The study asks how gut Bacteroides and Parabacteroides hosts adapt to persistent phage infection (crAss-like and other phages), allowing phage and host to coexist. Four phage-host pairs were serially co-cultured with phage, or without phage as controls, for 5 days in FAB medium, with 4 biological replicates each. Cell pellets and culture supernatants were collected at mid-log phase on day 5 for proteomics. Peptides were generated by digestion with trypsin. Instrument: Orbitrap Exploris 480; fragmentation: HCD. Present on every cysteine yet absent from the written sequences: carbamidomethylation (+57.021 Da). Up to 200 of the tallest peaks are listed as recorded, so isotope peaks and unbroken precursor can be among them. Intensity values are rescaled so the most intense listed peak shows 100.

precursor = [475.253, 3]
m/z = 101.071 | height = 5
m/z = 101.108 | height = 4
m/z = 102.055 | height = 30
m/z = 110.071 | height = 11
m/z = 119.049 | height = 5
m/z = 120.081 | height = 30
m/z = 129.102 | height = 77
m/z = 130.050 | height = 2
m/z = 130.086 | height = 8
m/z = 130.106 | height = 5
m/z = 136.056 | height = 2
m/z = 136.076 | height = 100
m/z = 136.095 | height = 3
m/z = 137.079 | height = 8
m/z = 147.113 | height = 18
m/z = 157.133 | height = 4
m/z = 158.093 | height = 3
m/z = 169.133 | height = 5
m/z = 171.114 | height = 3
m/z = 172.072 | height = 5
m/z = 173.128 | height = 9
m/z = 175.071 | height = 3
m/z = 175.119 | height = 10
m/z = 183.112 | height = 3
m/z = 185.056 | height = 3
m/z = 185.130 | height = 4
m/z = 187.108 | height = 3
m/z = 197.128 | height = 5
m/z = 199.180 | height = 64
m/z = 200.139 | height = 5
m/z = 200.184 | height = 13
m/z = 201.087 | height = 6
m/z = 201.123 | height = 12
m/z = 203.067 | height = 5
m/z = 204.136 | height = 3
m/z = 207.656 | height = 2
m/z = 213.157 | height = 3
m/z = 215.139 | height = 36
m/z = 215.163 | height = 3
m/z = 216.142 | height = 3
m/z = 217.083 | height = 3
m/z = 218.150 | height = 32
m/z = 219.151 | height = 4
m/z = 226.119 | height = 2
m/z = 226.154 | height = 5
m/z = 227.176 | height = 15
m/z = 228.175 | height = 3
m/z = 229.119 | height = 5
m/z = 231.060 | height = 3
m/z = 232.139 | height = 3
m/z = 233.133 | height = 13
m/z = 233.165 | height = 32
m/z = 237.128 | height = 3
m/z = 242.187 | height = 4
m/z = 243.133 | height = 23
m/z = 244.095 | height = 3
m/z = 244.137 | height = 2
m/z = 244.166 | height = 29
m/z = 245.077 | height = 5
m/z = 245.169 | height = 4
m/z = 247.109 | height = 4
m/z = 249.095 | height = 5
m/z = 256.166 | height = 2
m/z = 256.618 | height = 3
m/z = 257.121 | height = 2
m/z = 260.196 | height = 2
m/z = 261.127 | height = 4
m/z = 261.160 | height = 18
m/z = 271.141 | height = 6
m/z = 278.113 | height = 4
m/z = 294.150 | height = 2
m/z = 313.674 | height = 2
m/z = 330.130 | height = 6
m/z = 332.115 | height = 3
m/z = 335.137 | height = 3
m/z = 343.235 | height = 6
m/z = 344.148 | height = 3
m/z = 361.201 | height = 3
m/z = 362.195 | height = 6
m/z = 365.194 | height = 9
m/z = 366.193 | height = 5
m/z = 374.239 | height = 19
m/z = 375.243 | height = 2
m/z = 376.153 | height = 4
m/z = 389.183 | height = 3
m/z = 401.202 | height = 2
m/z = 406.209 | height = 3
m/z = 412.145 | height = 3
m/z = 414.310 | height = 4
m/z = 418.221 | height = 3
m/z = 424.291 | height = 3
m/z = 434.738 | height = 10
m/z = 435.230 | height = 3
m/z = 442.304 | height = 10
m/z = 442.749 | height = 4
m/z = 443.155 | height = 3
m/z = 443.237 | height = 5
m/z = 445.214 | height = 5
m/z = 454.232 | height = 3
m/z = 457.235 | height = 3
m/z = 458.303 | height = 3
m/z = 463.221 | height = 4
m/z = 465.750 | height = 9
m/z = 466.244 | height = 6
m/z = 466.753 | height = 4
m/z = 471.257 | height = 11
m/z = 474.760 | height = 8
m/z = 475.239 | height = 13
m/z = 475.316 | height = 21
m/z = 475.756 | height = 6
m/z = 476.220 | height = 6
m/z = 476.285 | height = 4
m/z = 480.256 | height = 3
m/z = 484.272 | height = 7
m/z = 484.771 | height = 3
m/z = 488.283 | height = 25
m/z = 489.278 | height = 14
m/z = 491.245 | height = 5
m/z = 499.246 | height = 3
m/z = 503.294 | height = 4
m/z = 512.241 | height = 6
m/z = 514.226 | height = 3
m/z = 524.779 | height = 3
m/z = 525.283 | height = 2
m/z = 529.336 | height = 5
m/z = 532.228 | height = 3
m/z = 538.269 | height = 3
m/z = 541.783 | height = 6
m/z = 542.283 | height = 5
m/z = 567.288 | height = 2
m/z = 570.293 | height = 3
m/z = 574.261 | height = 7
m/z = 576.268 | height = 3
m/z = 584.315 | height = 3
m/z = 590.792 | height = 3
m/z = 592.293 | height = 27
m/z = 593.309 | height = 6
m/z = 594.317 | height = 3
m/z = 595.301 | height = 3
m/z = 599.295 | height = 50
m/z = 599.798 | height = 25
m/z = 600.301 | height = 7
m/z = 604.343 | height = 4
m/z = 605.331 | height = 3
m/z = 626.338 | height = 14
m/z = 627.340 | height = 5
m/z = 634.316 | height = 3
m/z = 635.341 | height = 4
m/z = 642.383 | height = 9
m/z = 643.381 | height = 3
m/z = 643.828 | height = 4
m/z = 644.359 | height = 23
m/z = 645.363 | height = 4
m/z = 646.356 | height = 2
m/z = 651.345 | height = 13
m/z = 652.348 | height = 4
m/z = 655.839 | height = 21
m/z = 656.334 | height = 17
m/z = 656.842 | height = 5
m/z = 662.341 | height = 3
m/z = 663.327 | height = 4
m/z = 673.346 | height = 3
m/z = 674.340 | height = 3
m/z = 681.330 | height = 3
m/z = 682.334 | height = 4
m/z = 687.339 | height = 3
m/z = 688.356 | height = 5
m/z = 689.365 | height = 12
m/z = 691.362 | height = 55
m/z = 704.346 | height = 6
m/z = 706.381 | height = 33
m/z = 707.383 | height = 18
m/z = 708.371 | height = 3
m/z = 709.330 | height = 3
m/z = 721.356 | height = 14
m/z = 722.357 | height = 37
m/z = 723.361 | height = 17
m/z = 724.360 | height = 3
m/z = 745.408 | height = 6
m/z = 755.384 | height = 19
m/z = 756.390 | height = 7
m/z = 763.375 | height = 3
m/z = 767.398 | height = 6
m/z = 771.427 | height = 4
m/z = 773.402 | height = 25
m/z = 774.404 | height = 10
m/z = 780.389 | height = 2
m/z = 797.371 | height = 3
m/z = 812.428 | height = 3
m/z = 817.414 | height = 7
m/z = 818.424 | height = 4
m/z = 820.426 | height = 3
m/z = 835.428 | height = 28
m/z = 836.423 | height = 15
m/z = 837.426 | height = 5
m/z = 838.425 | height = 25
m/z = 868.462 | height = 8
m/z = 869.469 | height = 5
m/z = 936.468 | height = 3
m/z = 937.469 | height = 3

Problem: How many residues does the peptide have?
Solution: The peptide is 12 residues long.

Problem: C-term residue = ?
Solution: Arginine, i.e. R.

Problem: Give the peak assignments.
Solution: immonium K (101.108), immonium E (102.055), immonium H (110.071), y(1)-NH3 (158.093), y(1) (175.119), a(2) (199.180), a(2) isotope (200.184), b(2) (227.176), y(5) 2+ (313.674), y(7) 2+ (434.738), b(4) (457.235), y(8) 2+ (484.272), y(8) 2+ isotope (484.771), y(4) (489.278), y(9) 2+ (541.783), y(9) 2+ isotope (542.283), y(10)-NH3 2+ (590.792), y(10) 2+ (599.295), y(10) 2+ isotope (599.798), y(10) 2+ 2nd isotope (600.301), y(5) (626.338), y(5) isotope (627.340), y(11) 2+ (655.839), y(6) (755.384), y(6) isotope (756.390), y(7) (868.462), y(7) isotope (869.469)

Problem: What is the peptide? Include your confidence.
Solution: IIDDVLEHGKER
Estimated confidence: fairly confident
Other possibilities: n/a
Probably co-isolated: KLTVSDEYNGVKA (3+, m/z 475.25): y(2) (218.150), b(2) (242.187), b(3) (343.235), y(4) (374.239), b(4) (442.304), y(5) (488.283), b(5) (529.336), b(6) (644.359), y(6) (651.345), b(7) (773.402), y(7) (780.389), b(8) (936.468)